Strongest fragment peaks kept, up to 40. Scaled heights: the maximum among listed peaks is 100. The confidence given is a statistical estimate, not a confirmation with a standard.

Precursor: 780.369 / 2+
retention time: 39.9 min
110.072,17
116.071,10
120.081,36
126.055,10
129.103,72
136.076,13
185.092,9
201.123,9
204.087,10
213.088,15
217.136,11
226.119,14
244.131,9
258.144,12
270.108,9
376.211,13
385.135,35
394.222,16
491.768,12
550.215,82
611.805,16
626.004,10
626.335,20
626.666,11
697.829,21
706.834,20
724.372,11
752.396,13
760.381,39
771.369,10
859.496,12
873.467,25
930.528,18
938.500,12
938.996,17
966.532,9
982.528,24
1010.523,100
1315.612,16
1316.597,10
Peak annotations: 550.215 = y5, 1315.612 = y11, 706.834 = y12²⁺, 760.381 = b6, 873.467 = b7, 1010.523 = b8, 611.805 = b10²⁺, 697.829 = b12²⁺, 217.136 = a2, 982.528 = a8, 771.369 = p-H2O²⁺, 185.092 = int(PD-CO), 213.088 = int(PD), 270.108 = int(PDG), 385.135 = int(PDGD), 110.072 = Imm-H, 120.081 = Imm-F
Hits:
1) FPPRFDLHPDGDF	very high, 99%
Modified residues: none
Monoisotopic mass: 1558.7205 Da
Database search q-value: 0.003

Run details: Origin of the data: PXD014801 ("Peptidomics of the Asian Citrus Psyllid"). The sample comes from Diaphorina citri. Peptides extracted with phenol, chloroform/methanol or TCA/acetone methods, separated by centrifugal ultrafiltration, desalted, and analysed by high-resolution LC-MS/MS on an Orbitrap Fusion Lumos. The analysis was done without digesting the sample with a protease. Mass spectrometer used: Orbitrap Fusion Lumos.